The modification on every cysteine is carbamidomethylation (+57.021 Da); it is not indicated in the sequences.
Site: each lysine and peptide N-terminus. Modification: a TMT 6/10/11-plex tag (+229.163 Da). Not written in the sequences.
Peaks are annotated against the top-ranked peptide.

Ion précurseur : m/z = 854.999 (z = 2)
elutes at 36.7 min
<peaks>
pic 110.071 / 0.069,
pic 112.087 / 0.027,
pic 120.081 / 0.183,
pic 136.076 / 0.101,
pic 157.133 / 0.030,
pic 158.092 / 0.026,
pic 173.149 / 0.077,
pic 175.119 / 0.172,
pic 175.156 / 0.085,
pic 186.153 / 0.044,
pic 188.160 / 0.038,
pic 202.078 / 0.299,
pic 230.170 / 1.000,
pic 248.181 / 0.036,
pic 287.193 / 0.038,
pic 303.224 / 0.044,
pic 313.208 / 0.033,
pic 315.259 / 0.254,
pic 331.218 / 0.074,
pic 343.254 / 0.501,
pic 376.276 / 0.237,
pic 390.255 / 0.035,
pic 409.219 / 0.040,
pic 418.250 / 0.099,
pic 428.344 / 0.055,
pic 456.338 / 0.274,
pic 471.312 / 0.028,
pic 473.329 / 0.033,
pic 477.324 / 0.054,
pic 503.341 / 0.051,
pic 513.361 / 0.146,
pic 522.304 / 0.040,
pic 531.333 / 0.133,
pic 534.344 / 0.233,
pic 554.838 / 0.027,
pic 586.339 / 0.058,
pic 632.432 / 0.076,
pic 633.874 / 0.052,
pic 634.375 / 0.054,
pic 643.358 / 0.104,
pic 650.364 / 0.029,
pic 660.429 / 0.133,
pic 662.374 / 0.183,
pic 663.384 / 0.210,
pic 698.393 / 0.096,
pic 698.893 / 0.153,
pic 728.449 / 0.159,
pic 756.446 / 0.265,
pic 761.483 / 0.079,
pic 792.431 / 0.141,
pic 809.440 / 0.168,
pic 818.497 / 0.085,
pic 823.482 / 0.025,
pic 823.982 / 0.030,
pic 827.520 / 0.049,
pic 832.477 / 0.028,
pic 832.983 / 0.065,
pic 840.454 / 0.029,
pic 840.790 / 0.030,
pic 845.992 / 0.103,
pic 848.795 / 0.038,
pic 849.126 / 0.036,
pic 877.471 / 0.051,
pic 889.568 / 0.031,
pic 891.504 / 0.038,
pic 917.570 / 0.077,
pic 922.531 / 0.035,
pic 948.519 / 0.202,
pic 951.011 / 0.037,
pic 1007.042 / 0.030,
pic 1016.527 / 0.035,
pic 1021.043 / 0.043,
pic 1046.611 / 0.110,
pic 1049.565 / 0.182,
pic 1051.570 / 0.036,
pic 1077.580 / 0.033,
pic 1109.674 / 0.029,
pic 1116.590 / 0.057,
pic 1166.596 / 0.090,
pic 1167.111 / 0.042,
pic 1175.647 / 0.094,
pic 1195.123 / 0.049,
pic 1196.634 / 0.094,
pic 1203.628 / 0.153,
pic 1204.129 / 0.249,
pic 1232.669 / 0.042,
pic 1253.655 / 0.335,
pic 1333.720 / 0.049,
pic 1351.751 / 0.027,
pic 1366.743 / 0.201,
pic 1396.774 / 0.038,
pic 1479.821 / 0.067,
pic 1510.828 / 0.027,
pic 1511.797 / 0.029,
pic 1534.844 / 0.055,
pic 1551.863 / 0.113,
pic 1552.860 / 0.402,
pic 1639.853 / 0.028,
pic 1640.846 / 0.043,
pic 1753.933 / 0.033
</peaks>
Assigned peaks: {"376.276": "y1", "477.324": "y2", "534.344": "y3", "663.384": "y4", "792.431": "y5", "891.504": "y6", "948.519": "y7", "1049.565": "y8", "1196.634": "y9", "1253.655": "y10", "1366.743": "y11", "343.254": "b1", "456.338": "b2", "513.361": "b3", "660.429": "b4", "761.483": "b5", "818.497": "b6", "917.570": "b7", "1046.611": "b8", "1175.647": "b9", "1232.669": "b10", "1333.720": "b11", "315.259": "a1", "428.344": "a2", "632.432": "a4", "889.568": "a7", "845.992": "prec-H2O²⁺", "120.081": "immonium F", "230.170": "whole tag"}
Candidate: LIGFTGVEEGTK (confident)
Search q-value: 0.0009

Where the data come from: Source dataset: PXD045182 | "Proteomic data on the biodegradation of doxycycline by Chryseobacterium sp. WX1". Sample source (organism): Chryseobacterium sp. P567. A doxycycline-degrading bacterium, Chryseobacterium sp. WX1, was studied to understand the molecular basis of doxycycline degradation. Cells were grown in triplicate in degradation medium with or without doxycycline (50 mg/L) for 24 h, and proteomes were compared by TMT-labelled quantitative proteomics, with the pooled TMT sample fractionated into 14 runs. Digest: trypsin. The peptide ions were fragmented by HCD; the mass spectrometer was Orbitrap Exploris 480.